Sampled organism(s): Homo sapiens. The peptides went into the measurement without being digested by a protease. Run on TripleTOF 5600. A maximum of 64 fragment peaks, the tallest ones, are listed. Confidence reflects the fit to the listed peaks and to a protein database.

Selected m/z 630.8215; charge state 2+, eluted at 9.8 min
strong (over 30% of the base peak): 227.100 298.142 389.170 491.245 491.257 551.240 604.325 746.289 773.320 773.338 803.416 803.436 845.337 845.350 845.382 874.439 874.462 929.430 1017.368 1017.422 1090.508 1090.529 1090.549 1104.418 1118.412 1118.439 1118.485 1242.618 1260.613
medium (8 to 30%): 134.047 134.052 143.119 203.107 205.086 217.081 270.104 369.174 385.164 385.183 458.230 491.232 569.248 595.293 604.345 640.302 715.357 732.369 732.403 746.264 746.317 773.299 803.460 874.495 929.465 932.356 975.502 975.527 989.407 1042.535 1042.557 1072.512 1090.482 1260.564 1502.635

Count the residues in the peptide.
12 residues long.

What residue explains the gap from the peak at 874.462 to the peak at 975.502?
That is a gap of 101.040, so it matches threonine (T) (residue mass 101.048).

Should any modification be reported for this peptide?
Modifications to report: none.

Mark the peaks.
143.119 a2, 369.174 b4-H2O, 458.230 b5, 491.245 y4, 595.293 y11++, 604.325 y5, 640.302 b7-NH3, 715.357 y6-NH3, 732.403 y6, 803.416 y7, 874.462 y8, 975.502 y9, 1072.512 y10-H2O, 1090.529 y10

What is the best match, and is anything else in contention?
AVDTAAQISEQK [0.99]

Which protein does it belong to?
HLA class I histocompatibility antigen, alpha chain E (HLA-E, P13747), residues 156 to 167.